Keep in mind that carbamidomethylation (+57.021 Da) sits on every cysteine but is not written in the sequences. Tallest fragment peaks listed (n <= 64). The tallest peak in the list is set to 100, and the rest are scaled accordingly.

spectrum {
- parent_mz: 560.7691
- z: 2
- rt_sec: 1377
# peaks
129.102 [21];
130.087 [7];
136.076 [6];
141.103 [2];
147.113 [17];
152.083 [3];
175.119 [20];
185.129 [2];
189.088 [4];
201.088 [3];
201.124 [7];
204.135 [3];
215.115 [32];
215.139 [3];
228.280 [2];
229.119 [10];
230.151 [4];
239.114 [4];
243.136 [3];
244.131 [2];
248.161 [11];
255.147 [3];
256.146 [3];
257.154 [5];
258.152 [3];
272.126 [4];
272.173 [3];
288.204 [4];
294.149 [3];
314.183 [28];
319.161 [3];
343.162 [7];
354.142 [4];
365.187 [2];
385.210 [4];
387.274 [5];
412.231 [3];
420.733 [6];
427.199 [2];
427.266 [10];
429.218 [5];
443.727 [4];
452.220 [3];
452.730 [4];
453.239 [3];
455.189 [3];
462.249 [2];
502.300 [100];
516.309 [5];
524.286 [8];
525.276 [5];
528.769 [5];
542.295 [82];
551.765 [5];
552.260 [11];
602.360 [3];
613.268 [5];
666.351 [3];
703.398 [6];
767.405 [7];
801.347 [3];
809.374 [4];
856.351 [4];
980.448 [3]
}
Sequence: DTHTTISAM[Oxidation]K 90%
Molecular formula: C45H77N13O18S; Theoretical neutral mass: 1119.5230 Da; Mass error: +0.6 ppm; Share of listed intensity explained: 22%; Backbone bonds with an ion: 7 of 9; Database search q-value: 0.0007; Measured neutral mass: 1119.524 Da; Order not shown by the fragments: D1-T2, T5-I6
Labelled peaks:
129.102	y1-H2O
130.087	y1-NH3
147.113	y1
189.088	a2
230.151	y2-CH4SO
294.149	y2
354.142	b3
365.187	y3
420.733	y8-CH4SO 2+
443.727	y8-H2O 2+
452.220	y4
452.730	y8 2+
455.189	b4
528.769	prec-CH4SO 2+
551.765	prec-H2O 2+
552.260	prec-NH3 2+
666.351	y6
703.398	y7-CH4SO
767.405	y7
809.374	b8-H2O

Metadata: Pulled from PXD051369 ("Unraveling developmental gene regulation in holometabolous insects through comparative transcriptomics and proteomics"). The analysed material came from Bombyx mori. The sample: material: whole animal; time: pupa, day 3 post-pupation; stage: pupa. Protein digestion was performed with trypsin. Fragmentation by HCD; spectra measured on Orbitrap Exploris 480.